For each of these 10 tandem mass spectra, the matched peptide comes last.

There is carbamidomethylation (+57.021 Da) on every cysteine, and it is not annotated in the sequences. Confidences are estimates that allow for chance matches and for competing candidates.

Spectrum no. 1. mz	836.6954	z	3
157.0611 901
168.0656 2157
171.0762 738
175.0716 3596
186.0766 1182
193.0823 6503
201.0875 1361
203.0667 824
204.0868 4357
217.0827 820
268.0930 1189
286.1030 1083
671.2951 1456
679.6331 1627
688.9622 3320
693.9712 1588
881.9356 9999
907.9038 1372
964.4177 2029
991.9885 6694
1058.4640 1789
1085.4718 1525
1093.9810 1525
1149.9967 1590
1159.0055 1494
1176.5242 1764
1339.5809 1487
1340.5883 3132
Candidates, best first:
1) DSMKNEKDDLYKDSSGNTSAESS	0.90
Identified fragments: {"193.0823": "y2", "203.0667": "b2", "1176.5242": "b10", "1339.5809": "b11", "964.4177": "b17²⁺", "1058.4640": "b19²⁺", "1093.9810": "b20²⁺", "1085.4718": "b20-NH3²⁺", "1149.9967": "b21-NH3²⁺", "175.0716": "a2"}

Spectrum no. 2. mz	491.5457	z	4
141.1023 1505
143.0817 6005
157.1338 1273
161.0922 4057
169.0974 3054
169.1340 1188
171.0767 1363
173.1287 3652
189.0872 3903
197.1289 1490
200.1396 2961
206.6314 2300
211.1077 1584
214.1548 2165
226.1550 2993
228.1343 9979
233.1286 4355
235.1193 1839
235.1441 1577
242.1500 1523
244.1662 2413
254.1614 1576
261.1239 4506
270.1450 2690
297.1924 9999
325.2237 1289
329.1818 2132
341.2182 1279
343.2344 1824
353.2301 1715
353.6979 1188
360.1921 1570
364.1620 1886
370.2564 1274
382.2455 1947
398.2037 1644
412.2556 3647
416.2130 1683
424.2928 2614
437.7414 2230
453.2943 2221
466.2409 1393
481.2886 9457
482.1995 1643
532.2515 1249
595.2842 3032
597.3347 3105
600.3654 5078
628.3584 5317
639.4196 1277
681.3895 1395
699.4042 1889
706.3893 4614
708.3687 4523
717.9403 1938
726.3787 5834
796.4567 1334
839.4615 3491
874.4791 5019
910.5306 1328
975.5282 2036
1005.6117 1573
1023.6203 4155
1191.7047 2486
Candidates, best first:
1) STVQIPKVVKSPSSLPAKP	0.90
Identified fragments: {"244.1662": "y2", "412.2556": "y4", "206.6314": "y4²⁺", "699.4042": "y7", "796.4567": "y8", "717.9403": "y14²⁺", "189.0872": "b2", "416.2130": "b4", "226.1550": "y2-H2O", "297.1924": "y3-H2O", "681.3895": "y7-H2O", "1191.7047": "y12-H2O", "171.0767": "b2-H2O", "270.1450": "b3-H2O", "398.2037": "b4-H2O", "161.0922": "a2"}

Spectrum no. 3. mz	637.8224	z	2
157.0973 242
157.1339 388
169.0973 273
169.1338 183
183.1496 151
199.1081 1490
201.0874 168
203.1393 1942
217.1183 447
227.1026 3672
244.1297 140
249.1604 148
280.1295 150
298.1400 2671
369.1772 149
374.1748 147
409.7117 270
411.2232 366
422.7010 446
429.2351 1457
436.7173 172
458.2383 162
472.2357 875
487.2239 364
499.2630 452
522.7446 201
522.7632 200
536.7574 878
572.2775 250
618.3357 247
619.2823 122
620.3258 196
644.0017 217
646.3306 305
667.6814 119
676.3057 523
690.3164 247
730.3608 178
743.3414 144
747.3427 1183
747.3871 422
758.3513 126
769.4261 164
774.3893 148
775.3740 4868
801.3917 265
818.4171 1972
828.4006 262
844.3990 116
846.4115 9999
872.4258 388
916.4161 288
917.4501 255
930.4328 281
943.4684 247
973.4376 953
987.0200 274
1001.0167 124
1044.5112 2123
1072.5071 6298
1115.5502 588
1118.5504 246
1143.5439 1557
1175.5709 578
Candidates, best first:
1) VGGERFEAPEAL	0.99
Identified fragments: {"203.1393": "y2", "429.2351": "y4", "1118.5504": "y10", "1175.5709": "y11", "157.0973": "b2", "499.2630": "b5", "646.3306": "b6", "775.3740": "b7", "846.4115": "b8", "943.4684": "b9", "472.2357": "b9²⁺", "1072.5071": "b10", "536.7574": "b10²⁺", "1143.5439": "b11", "572.2775": "b11²⁺", "411.2232": "y4-H2O", "758.3513": "b7-NH3", "828.4006": "b8-H2O", "618.3357": "a6", "818.4171": "a8", "1044.5112": "a10", "1115.5502": "a11", "169.0973": "AP internal", "199.1081": "PE-CO internal", "201.0874": "EA internal", "227.1026": "PE internal", "280.1295": "EAP-H2O internal", "298.1400": "EAP internal", "369.1772": "APEA internal"}

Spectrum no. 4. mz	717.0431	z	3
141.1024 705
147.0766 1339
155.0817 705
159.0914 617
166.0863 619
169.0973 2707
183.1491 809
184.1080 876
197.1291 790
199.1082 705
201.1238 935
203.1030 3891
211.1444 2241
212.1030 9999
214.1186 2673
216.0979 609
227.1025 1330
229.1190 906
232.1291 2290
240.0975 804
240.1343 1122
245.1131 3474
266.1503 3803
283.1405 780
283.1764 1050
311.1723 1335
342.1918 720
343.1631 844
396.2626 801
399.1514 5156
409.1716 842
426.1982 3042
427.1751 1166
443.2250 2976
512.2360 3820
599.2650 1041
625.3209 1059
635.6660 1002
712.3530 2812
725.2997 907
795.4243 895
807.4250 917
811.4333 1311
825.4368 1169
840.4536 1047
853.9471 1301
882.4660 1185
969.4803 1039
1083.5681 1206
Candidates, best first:
1) LPEGDISISGPKVNVEAPNVN	0.90
Identified fragments: {"232.1291": "y2", "443.2250": "y4", "211.1444": "b2", "512.2360": "b5", "625.3209": "b6", "712.3530": "b7", "825.4368": "b8", "969.4803": "b10", "853.9471": "b17²⁺", "214.1186": "y2-H2O", "426.1982": "y4-NH3", "807.4250": "b8-H2O", "183.1491": "a2", "283.1405": "APN internal", "283.1764": "GPK internal", "311.1723": "PNV internal", "343.1631": "NVE internal", "399.1514": "PEGD internal", "599.2650": "PEGDIS internal"}

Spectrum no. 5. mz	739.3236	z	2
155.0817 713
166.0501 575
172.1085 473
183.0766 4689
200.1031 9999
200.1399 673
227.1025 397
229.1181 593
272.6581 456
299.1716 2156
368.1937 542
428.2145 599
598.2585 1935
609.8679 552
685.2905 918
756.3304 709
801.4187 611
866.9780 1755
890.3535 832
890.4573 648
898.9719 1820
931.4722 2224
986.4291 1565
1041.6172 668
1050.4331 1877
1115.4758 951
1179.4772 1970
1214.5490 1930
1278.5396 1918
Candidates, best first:
1) AQVEFM[Oxidation]ASHGNEAA	0.90
Identified fragments: {"598.2585": "y6", "685.2905": "y7", "756.3304": "y8", "1050.4331": "y10", "1179.4772": "y11", "1278.5396": "y12", "200.1031": "b2", "299.1716": "b3", "428.2145": "b4", "986.4291": "y10-CH4SO", "1115.4758": "y11-CH4SO", "1214.5490": "y12-CH4SO", "183.0766": "b2-NH3", "172.1085": "a2", "229.1181": "VE internal"}

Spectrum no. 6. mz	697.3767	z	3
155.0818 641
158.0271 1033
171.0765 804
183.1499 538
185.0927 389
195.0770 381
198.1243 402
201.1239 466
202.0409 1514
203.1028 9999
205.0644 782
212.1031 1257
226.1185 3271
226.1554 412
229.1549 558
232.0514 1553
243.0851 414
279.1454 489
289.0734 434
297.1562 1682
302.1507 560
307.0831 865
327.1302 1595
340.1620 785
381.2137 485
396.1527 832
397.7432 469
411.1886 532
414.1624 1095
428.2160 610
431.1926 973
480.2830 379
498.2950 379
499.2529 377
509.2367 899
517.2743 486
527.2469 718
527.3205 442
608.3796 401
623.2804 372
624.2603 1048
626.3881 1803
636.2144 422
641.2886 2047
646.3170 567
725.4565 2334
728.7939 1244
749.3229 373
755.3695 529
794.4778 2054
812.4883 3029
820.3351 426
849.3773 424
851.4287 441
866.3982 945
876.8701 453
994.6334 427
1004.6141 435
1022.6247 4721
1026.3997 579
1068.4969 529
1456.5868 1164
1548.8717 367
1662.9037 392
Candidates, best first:
1) KPTVTVVSPLPNDSINPQPS	0.90
Identified fragments: {"203.1028": "y2", "428.2160": "y4", "1068.4969": "y10", "226.1554": "b2", "527.3205": "b5", "626.3881": "b6", "725.4565": "b7", "812.4883": "b8", "1022.6247": "b10", "1548.8717": "b15", "1662.9037": "b16", "185.0927": "y2-H2O", "411.1886": "y4-NH3", "608.3796": "b6-H2O", "794.4778": "b8-H2O", "397.7432": "b8-H2O²⁺", "1004.6141": "b10-H2O", "994.6334": "a10", "198.1243": "PQ-CO internal", "201.1239": "TV internal", "212.1031": "PN internal", "226.1185": "PQ internal", "327.1302": "PND internal", "340.1620": "NPQ internal", "414.1624": "PNDS internal", "498.2950": "PTVTV internal", "527.2469": "PNDSI internal", "641.2886": "PNDSIN internal"}

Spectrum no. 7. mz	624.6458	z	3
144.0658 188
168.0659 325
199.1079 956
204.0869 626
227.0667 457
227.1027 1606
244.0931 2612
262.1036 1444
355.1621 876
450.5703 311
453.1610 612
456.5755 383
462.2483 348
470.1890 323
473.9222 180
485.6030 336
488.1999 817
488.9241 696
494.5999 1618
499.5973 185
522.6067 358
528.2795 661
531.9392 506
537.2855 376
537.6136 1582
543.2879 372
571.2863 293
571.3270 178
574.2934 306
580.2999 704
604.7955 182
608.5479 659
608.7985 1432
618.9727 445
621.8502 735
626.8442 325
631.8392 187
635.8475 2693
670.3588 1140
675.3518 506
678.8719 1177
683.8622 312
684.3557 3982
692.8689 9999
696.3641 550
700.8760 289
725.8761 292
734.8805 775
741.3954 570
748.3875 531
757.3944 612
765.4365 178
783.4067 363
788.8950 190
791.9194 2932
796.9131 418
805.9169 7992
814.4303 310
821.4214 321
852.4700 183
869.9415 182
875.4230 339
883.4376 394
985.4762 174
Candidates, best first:
1) [Acetyl]-SLRNRLSKSGENPEQD	0.90
Identified fragments: {"262.1036": "y2", "488.1999": "y4", "571.3270": "b10²⁺", "635.8475": "b11²⁺", "692.8689": "b12²⁺", "741.3954": "b13²⁺", "805.9169": "b14²⁺", "869.9415": "b15²⁺", "244.0931": "y2-H2O", "470.1890": "y4-H2O", "765.4365": "b6-NH3", "852.4700": "b7-NH3", "626.8442": "b11-H2O²⁺", "683.8622": "b12-H2O²⁺", "684.3557": "b12-NH3²⁺", "796.9131": "b14-H2O²⁺", "618.9727": "parent-NH3³⁺", "199.1079": "PE-CO internal", "227.1027": "PE internal", "355.1621": "PEQ internal"}

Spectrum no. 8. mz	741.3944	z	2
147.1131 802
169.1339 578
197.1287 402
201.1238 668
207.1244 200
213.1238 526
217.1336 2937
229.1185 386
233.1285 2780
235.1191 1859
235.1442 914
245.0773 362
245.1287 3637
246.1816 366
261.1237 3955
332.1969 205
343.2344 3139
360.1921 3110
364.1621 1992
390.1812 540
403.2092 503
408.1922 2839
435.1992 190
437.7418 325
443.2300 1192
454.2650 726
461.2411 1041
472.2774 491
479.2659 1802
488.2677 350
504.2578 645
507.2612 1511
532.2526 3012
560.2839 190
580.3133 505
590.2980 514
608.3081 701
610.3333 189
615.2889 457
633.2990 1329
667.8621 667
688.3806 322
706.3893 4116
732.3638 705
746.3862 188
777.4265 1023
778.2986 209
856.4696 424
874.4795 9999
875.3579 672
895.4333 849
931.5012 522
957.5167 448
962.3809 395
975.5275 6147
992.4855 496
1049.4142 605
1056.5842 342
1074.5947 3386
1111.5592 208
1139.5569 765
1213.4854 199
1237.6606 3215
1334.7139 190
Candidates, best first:
1) FPYVTPAPHEPVK	0.99
Identified fragments: {"147.1131": "y1", "246.1816": "y2", "343.2344": "y3", "472.2774": "y4", "706.3893": "y6", "777.4265": "y7", "874.4795": "y8", "437.7418": "y8²⁺", "975.5275": "y9", "488.2677": "y9²⁺", "1074.5947": "y10", "1237.6606": "y11", "1334.7139": "y12", "667.8621": "y12²⁺", "245.1287": "b2", "408.1922": "b3", "507.2612": "b4", "608.3081": "b5", "1139.5569": "b10", "454.2650": "y4-H2O", "688.3806": "y6-H2O", "856.4696": "y8-H2O", "957.5167": "y9-H2O", "479.2659": "y9-H2O²⁺", "1056.5842": "y10-H2O", "610.3333": "y11-H2O²⁺", "390.1812": "b3-H2O", "590.2980": "b5-H2O", "217.1336": "a2", "580.3133": "a5", "1111.5592": "a10", "169.1339": "PV-CO internal", "197.1287": "PV internal", "201.1238": "VT internal", "207.1244": "PH-CO internal", "233.1285": "PY-CO internal", "235.1191": "PH internal", "261.1237": "PY internal", "360.1921": "PYV internal", "364.1621": "PHE internal", "403.2092": "PAPH internal", "435.1992": "APHE internal", "461.2411": "PYVT internal", "532.2526": "PAPHE internal", "560.2839": "PHEPV internal"}

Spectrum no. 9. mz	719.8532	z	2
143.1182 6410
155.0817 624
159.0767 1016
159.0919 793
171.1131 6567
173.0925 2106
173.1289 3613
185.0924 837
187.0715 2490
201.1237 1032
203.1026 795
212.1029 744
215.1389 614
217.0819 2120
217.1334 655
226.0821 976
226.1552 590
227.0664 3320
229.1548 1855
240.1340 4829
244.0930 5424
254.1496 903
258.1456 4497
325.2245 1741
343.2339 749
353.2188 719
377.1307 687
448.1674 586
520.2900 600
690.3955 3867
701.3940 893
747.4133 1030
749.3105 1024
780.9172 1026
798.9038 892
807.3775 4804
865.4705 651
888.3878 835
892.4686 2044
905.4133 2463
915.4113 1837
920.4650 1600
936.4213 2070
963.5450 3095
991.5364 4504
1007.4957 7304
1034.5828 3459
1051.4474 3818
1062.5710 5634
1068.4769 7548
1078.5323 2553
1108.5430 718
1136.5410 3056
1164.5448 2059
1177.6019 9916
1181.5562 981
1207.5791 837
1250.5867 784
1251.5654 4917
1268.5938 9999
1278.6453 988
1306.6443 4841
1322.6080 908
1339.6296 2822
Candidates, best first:
1) VASIYRGPFADEN	0.99
Identified fragments: {"377.1307": "y3", "448.1674": "y4", "749.3105": "y7", "905.4133": "y8", "1068.4769": "y9", "1181.5562": "y10", "1268.5938": "y11", "1339.6296": "y12", "171.1131": "b2", "258.1456": "b3", "690.3955": "b6", "747.4133": "b7", "991.5364": "b9", "1062.5710": "b10", "1177.6019": "b11", "1306.6443": "b12", "244.0930": "y2-H2O", "888.3878": "y8-NH3", "1051.4474": "y9-NH3", "1250.5867": "y11-H2O", "1251.5654": "y11-NH3", "1322.6080": "y12-NH3", "240.1340": "b3-H2O", "353.2188": "b4-H2O", "143.1182": "a2", "963.5450": "a9", "1034.5828": "a10", "1278.6453": "a12", "155.0817": "GP internal", "159.0767": "AS internal", "173.1289": "SI-CO internal", "187.0715": "AD internal", "201.1237": "SI internal", "520.2900": "SIYR internal"}

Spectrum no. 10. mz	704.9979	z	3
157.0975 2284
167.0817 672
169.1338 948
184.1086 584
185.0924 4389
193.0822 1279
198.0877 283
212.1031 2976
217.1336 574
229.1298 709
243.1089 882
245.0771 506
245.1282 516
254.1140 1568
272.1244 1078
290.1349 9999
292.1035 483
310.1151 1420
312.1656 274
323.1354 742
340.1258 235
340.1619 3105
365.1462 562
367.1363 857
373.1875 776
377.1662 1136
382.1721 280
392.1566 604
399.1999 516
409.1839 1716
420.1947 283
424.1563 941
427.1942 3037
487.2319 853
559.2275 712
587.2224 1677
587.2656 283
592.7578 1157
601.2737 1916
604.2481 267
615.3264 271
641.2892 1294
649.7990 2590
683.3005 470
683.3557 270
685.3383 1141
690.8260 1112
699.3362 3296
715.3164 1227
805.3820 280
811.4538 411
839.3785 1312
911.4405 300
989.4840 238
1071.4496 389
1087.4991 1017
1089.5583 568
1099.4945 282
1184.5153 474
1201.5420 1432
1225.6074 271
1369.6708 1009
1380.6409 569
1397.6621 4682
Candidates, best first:
1) DGHGGYKPFQNPVPNQSPSS	0.99
Identified fragments: {"193.0822": "y2", "290.1349": "y3", "377.1662": "y4", "310.1151": "b3", "367.1363": "b4", "424.1563": "b5", "587.2224": "b6", "715.3164": "b7", "1087.4991": "b10", "1201.5420": "b11", "601.2737": "b11²⁺", "649.7990": "b12²⁺", "1397.6621": "b13", "699.3362": "b13²⁺", "272.1244": "y3-H2O", "292.1035": "b3-H2O", "1184.5153": "b11-NH3", "592.7578": "b11-NH3²⁺", "641.2892": "b12-NH3²⁺", "1380.6409": "b13-NH3", "690.8260": "b13-NH3²⁺", "559.2275": "a6", "1369.6708": "a13", "157.0975": "SP-CO internal", "167.0817": "SP-H2O internal", "184.1086": "NP-CO internal", "185.0924": "SP internal", "212.1031": "NP internal", "217.1336": "PF-CO internal", "243.1089": "QN internal", "245.1282": "PF internal", "340.1619": "QNP internal", "373.1875": "PFQ internal", "427.1942": "PNQS internal", "487.2319": "PFQN internal", "683.3557": "PFQNPV internal"}

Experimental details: The samples were not digested with a protease. These spectra were measured on Q Exactive.